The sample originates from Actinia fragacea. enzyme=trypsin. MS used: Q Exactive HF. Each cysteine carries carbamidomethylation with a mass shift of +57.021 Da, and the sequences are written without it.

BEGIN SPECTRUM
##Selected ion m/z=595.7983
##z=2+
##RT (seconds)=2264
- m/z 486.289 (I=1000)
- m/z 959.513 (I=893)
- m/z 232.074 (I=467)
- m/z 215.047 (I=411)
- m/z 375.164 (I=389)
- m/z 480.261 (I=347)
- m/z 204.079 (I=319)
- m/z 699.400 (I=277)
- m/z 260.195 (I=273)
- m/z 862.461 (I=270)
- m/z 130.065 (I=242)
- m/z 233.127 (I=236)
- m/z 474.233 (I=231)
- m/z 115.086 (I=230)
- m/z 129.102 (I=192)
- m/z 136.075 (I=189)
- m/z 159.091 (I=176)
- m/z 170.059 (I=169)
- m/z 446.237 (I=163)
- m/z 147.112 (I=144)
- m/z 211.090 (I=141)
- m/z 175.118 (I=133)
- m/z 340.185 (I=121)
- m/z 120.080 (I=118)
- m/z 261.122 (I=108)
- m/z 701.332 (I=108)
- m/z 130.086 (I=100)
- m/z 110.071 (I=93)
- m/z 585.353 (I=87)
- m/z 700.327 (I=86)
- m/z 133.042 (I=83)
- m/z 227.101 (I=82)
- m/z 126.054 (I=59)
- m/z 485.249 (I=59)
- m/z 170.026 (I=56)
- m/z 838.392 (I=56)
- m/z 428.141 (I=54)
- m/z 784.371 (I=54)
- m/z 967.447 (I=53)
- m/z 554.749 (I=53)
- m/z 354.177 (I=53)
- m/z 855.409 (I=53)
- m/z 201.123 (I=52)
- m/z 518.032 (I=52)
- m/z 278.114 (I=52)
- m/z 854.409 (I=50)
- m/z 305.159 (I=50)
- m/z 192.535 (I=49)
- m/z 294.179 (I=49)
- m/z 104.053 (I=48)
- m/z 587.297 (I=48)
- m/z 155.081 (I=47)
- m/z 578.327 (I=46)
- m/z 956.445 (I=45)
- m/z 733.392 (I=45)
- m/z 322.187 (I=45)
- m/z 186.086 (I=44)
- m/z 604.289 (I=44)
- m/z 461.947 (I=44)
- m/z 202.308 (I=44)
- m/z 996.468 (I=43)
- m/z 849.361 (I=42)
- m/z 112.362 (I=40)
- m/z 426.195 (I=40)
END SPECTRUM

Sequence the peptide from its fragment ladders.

Precursor (2+) at m/z 595.7983: neutral mass 1189.582 Da.

y series, C-terminal residue first, counted from water plus a proton (19.018):
y1 147.112: +128.094 = K
y2 260.195: +113.083 = L/I
y4 486.289: +226.094 = maybe E + P; order not shown
y5 585.353: +99.064 = V
y6 699.400: +114.047 = N
y7 862.461: +163.061 = Y
y8 959.513: +97.052 = P
From the end of the y ladder to the whole peptide (MH+): 231.08 = maybe A + C(+57.02); order not shown

Reading, N- to C-terminus: [231.08 Da]PYNV[226.094 Da]LK (unresolved stretches are given as masses). L = Leu or Ile.

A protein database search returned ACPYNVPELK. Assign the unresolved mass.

AC[+57.0215] accounts for the 231.08 gap (calc. 231.068).
PE accounts for the 226.094 gap (calc. 226.095).
Total: 1189.580 Da calculated, 1189.582 Da from the precursor.

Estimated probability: 0.99
Peak assignments: 486.289 is y4+, 959.513 is y8+, 232.074 is b2+, 375.164 is int(PYN), 480.261 is y8++, 204.079 is a2+, 699.400 is y6+, 260.195 is y2+, 862.461 is y7+, 233.127 is int(PY-CO), 474.233 is int(PYNV), 129.102 is y1-H2O+, 136.075 is immonium Y, 147.112 is y1+, 340.185 is int(PEL), 261.122 is int(PY), 130.086 is y1-NH3+, 585.353 is y5+, 700.327 is int(PYNVPE), 133.042 is immonium C(cam), 227.101 is int(PE), 278.114 is int(YN)